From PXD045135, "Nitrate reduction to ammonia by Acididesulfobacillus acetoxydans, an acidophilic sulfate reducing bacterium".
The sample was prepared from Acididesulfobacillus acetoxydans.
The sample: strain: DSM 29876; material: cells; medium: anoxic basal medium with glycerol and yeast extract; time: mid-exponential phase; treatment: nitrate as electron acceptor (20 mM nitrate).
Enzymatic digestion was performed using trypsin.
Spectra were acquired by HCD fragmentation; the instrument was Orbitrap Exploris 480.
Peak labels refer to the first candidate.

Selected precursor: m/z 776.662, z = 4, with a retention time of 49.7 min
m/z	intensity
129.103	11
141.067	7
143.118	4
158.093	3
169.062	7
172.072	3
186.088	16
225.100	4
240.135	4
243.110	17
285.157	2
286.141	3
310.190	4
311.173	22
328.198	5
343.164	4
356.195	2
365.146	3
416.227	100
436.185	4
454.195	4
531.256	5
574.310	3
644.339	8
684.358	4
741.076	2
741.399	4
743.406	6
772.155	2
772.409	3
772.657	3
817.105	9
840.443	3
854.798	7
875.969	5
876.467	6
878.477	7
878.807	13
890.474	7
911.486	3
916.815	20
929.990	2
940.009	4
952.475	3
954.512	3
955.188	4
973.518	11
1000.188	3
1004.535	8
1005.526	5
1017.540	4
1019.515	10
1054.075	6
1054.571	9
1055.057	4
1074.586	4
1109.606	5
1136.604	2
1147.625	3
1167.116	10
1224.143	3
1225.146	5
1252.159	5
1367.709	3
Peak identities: {"y4": 416.227, "y5 +D": 531.256, "y6 +L": 644.339, "y7 +V": 743.406, "y8 +F": 890.474, "y9 +E": 1019.515, "y10 +K": 1147.625, "y10²⁺": 574.310, "y12 +GY": 1367.709, "y12²⁺": 684.358, "y15²⁺ +QAL": 840.443, "y16²⁺ +A": 875.969, "y17²⁺ +K": 940.009, "y18²⁺ +E": 1004.535, "y19²⁺ +V": 1054.075, "y22²⁺ +NDL": 1225.146, "y22³⁺": 817.105, "y23³⁺ +L": 854.798, "y24³⁺ +A": 878.477, "y25³⁺ +D": 916.815, "y26³⁺ +L": 954.512, "y27³⁺ +G": 973.518, "b2 +AN": 186.088, "b3 +G": 243.110, "b4 +L": 356.195, "b2-NH3": 169.062, "b3-H2O": 225.100, "b5-NH3": 454.195, "a2": 158.093, "a4": 328.198, "precursor-H2O⁴⁺": 772.155, "precursor-NH3⁴⁺": 772.409, "int NG": 172.072, "int NGL": 285.157, "int GLD": 286.141, "int LND": 343.164, "precursor-NH3⁴⁺+i": 772.657, "y16²⁺+i": 876.467, "y24³⁺+i": 878.807, "y19²⁺+i": 1054.571}
Best candidate: ANGLDALNDLVEKAQALGYKEFVLDPGSR (confidence 99%)
PTMs: none; Molecular formula: C137H219N37O45; Monoisotopic mass: 3102.5986 Da; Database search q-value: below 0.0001; Organism: Acididesulfobacillus acetoxydans; Neutral mass: 3102.619 Da; Order taken from the database: A1-N2, N8-L10, Q15-L17, G18-Y19, P26-R29